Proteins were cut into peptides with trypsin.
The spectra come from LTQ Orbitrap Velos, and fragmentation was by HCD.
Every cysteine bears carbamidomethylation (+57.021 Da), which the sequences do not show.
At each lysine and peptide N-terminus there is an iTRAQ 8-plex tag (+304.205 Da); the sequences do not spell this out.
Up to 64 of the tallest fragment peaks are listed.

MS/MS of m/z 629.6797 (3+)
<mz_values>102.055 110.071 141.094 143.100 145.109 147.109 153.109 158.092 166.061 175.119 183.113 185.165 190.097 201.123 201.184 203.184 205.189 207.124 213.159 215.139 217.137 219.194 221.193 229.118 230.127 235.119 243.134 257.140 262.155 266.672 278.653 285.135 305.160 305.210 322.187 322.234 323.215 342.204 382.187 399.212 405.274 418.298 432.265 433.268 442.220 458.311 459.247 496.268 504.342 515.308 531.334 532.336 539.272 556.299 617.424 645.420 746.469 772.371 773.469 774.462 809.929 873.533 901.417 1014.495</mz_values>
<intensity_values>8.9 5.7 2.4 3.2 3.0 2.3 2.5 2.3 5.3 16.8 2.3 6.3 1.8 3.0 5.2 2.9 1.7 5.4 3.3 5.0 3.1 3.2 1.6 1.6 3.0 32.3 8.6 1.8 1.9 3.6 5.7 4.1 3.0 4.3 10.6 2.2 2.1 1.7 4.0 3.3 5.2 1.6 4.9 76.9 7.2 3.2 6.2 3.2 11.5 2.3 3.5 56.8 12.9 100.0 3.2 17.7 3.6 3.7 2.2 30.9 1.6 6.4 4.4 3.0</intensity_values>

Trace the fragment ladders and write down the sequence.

Given a precursor m/z of 629.6797 and a charge of 3+, the neutral mass equals 1886.017 Da.

The y series goes from the C-terminus, and its starting value is water plus a proton (19.018):
y1 175.119: +156.101 = R
y2 322.187: +147.068 = F
y3 459.247: +137.060 = H
y4 556.299: +97.052 = P
y6 772.371: +216.072 = a gap that could be D + T, or E + S
y7 901.417: +129.046 = E
y8 1014.495: +113.078 = L/I
Gap between the last y ion and the whole peptide (MH+): 872.53 = a stretch of undetermined residues

b ladder from the N-terminus, baseline proton = 1.007:
b1 433.268: +432.261 = Q with the terminal +304.21
b2 532.336: +99.068 = V
b3 645.420: +113.084 = L/I
b4 774.462: +129.042 = E
b5 873.533: +99.071 = V

These singly charged ions give only part of the sequence: QVLEVLE{216.072}PHFR. Any L could be I.

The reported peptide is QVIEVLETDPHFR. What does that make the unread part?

216.072 Da is TD, whose residues add up to 216.075.
Peptide mass: 1886.020 Da (calculated).

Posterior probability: 99%
Identified fragments: 102.055 immonium E, 110.071 immonium H, 158.092 y1-NH3, 175.119 y1, 185.165 internal VI-CO, 201.123 internal EV-CO, 207.124 internal PH-CO, 213.159 internal VI, 215.139 internal IE-CO, 229.118 internal EV, 230.127 y3(2+), 235.119 internal PH, 243.134 internal IE, 257.140 internal HF-CO, 278.653 y4(2+), 285.135 internal HF, 305.160 y2-NH3, 305.210 tag ion, 322.187 y2, 342.204 internal VIE, 382.187 internal PHF, 405.274 a1, 433.268 b1, 442.220 y3-NH3, 459.247 y3, 504.342 a2, 515.308 b2-NH3, 532.336 b2, 539.272 y4-NH3, 556.299 y4, 617.424 a3, 645.420 b3, 746.469 a4, 772.371 y6, 774.462 b4, 873.533 b5, 901.417 y7, 1014.495 y8